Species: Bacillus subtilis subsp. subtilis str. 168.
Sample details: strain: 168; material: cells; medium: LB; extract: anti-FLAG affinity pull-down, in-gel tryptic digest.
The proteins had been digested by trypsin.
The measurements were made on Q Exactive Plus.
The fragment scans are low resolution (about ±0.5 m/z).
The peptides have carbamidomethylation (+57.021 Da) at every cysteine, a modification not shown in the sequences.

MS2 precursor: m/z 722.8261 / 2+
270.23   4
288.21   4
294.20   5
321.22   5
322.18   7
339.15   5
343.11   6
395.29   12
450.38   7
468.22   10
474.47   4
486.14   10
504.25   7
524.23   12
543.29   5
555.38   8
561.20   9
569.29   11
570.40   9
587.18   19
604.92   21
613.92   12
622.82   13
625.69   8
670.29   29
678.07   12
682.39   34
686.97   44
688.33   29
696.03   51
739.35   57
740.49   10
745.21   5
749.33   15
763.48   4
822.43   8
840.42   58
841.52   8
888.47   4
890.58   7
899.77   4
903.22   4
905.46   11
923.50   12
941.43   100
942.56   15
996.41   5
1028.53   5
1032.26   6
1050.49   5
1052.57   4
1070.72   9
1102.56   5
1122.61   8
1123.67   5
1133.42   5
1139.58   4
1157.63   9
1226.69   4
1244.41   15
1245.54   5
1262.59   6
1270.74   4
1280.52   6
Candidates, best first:
#1 EASSETTGGTETFK (confident, 99%)
Modified residues: none
Molecular formula: C59H93N15O27
Theoretical neutral mass: 1443.6365 Da
Intensity explained: 60%
Cleavages seen: 10 of 13
Order taken from the database: E1-A2, G9-T10, F13-K14
Peak annotations:
m/z 270.23: b3-H2O
m/z 288.21: b3
m/z 294.20: y2
m/z 395.29: y3
m/z 486.14: b5-H2O
m/z 504.25: b5
m/z 524.23: y4
m/z 587.18: b6-H2O
m/z 613.92: y12-H2O++
m/z 622.82: y12++
m/z 682.39: y6
m/z 688.33: b7-H2O
m/z 739.35: y7
m/z 740.49: y7 13C
m/z 745.21: b8-H2O
m/z 763.48: b8
m/z 822.43: y8-H2O
m/z 840.42: y8
m/z 841.52: y8 13C
m/z 903.22: b10-H2O
m/z 923.50: y9-H2O
m/z 941.43: y9
m/z 942.56: y9 13C
m/z 1032.26: b11-H2O
m/z 1050.49: b11
m/z 1052.57: y10-H2O
m/z 1070.72: y10
m/z 1133.42: b12-H2O
m/z 1139.58: y11-H2O
m/z 1157.63: y11
m/z 1244.41: y12
m/z 1245.54: y12 13C
m/z 1280.52: b13-H2O